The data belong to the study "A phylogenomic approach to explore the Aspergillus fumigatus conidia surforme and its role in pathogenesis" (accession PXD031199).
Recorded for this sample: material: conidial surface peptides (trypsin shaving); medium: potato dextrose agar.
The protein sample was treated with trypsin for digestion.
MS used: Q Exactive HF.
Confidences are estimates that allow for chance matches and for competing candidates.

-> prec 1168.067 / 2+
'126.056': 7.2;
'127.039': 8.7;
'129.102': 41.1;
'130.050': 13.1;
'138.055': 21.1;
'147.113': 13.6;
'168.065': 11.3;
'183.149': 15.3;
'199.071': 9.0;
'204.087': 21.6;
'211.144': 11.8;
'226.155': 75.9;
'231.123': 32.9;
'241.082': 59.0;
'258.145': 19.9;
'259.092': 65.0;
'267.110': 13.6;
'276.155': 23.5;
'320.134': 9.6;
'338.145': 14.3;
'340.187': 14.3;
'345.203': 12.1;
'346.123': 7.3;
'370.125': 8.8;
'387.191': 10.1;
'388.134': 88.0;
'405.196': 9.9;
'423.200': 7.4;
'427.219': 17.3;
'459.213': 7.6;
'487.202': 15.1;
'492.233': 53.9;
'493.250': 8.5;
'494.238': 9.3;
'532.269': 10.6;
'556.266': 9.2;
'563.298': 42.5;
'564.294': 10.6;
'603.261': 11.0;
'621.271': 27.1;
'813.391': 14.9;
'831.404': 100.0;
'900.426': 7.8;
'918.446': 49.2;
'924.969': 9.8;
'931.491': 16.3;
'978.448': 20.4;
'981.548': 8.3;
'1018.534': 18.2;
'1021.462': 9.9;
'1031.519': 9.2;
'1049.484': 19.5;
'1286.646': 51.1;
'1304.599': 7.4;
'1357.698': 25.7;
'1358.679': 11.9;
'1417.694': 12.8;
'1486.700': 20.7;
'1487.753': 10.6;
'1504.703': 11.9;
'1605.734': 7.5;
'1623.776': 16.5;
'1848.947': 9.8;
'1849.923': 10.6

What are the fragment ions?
{"147.113": "y1", "276.155": "y2", "405.196": "y3", "492.233": "y4", "621.271": "y5", "831.404": "y7", "918.446": "y8", "1031.519": "y9", "1286.646": "y12", "1357.698": "y13", "1486.700": "y14", "1623.776": "y15", "1848.947": "y17", "924.969": "y17^2+", "130.050": "b1", "259.092": "b2", "388.134": "b3", "487.202": "b4", "978.448": "b8", "1049.484": "b9", "1304.599": "b12", "1417.694": "b13", "1504.703": "b14", "129.102": "y1-H2O", "258.145": "y2-H2O", "387.191": "y3-H2O", "603.261": "y5-H2O", "813.391": "y7-H2O", "900.426": "y8-H2O", "241.082": "b2-H2O", "370.125": "b3-H2O", "183.149": "internal PI-CO", "211.144": "internal PI", "226.155": "internal PK", "267.110": "internal HE", "320.134": "internal HEA-H2O", "338.145": "internal HEA", "340.187": "internal PIE", "346.123": "internal ESE", "427.219": "internal SPIE"}

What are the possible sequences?
(+42.01)-SEEVPKHEAPSAISPIESEEK
Confidence in the match: secure

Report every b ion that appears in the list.
b1, b2, b3, b4, b8, b9, b12, b13 and b14.

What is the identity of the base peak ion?
The signal at m/z 831.404 is annotated y7: the last 7 residues (PIESEEK), charge 1+.

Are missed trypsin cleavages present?
1, namely after K6.

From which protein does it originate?
Riboflavin transporter MCH5 (ALT_1517, A0AAN4PDU8, Aspergillus lentulus), residues 2 to 22 (other genes whose proteins hold it: 1).